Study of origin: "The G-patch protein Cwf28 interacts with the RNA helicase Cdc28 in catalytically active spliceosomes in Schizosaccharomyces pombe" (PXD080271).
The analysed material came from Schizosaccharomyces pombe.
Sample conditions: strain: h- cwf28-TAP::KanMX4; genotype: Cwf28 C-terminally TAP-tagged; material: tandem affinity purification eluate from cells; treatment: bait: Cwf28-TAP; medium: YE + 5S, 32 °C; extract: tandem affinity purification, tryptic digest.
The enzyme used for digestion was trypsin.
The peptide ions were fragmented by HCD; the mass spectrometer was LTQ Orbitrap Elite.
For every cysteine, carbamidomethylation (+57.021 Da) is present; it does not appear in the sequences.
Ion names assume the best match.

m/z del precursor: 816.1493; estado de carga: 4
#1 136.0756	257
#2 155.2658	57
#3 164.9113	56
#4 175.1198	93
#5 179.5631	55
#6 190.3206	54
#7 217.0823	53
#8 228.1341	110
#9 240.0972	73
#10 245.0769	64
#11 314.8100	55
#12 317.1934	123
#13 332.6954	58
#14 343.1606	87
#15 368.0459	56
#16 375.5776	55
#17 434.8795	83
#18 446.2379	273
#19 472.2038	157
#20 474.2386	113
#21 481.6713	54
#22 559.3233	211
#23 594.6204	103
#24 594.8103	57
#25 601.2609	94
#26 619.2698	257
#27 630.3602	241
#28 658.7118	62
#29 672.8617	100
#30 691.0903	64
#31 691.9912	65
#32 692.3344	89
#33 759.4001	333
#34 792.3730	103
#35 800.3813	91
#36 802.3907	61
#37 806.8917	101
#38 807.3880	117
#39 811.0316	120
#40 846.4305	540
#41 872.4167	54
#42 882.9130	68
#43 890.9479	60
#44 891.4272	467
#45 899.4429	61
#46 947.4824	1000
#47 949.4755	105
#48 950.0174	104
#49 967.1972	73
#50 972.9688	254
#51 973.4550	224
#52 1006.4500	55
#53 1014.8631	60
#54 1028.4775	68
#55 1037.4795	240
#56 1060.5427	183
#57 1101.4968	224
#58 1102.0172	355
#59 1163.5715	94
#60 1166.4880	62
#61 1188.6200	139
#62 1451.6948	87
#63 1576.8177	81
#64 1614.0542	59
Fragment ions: 136.0756 -> Imm-Y; 175.1198 -> y(1); 217.0823 -> internal-SE; 228.1341 -> b(3); 245.0769 -> internal-DE; 317.1934 -> y(3); 343.1606 -> b(4); 446.2379 -> y(4); 472.2038 -> b(5); 474.2386 -> y(9) 2+; 559.3233 -> y(5); 594.8103 -> y(11) 2+; 601.2609 -> b(6)-H2O; 619.2698 -> b(6); 630.3602 -> y(6); 759.4001 -> y(7); 846.4305 -> y(8); 882.9130 -> b(16)-NH3 2+; 891.4272 -> b(16) 2+; 947.4824 -> y(9); 972.9688 -> b(17) 2+; 1028.4775 -> b(18)-H2O 2+; 1037.4795 -> b(18) 2+; 1060.5427 -> y(10); 1101.4968 -> b(19) 2+; 1188.6200 -> y(11); 1451.6948 -> y(25)-NH3 2+
Best candidate: AGVDEFPLCIHLVSNEYEQITSEALEAAR
Estimated confidence: firm
Runners-up: n/a
Mods: only the fixed ones; Chemical formula: C142H221N37O49S; Theoretical neutral mass: 3260.5660 Da; Mass error: +0.7 ppm; Intensity explained: 65%; Bonds covered: 16 of 28; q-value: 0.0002; Observed mass: 3260.568 Da